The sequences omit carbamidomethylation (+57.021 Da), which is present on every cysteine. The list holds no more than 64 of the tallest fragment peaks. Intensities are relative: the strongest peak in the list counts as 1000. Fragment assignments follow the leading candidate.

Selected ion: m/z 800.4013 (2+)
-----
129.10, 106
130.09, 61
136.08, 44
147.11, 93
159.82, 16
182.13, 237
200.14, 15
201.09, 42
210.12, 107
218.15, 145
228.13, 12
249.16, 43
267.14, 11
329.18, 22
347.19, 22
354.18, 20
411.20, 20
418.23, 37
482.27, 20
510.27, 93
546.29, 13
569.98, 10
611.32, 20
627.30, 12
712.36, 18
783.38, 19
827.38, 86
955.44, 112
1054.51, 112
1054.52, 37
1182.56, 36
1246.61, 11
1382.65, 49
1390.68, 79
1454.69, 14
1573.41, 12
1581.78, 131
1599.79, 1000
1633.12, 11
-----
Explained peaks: y1+ (147.11); y2+ (218.15); y3+ (347.19); y4+ (418.23); y5+ (546.29); y12+ (1246.61); b2+ (228.13); b4+ (354.18); b5+ (411.20); b6+ (510.27); b7+ (611.32); b8+ (712.36); b9+ (827.38); b10+ (955.44); b11+ (1054.52); b12+ (1182.56); b14+ (1382.65); y1-H2O+ (129.10); y1-NH3+ (130.09); y3-H2O+ (329.18); y15-NH3+ (1454.69); b2-H2O+ (210.12); b3-H2O+ (267.14); a2+ (200.14); a6+ (482.27); precursor+ (1599.79)
Assignment: QVGS(-h2o)GVTTDQVQAEAK (0.50); QVGSGVTTD(-h2o)QVQAEAK (0.15); QVGSGVT(-h2o)TDQVQAEAK (0.05); QVGSGVTT(-h2o)DQVQAEAK (0.05)
Positional isomers that this scan does not fully resolve.
Measured neutral mass: 1598.788 Da

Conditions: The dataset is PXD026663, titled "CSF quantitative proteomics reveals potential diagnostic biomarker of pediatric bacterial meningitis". Origin (species): Homo sapiens. CSF 50 ul, RapigestSF denaturation, DTT reduction, IAM alkylation, overnight trypsin digestion, desalting; nanoLC (EASY-nLC 1000) Q Exactive Plus, 120 min gradient, DDA HCD. Sample details: material: cerebrospinal fluid. Enzymatic digestion was performed using trypsin. Note that fragments of known charge are reported as if singly charged.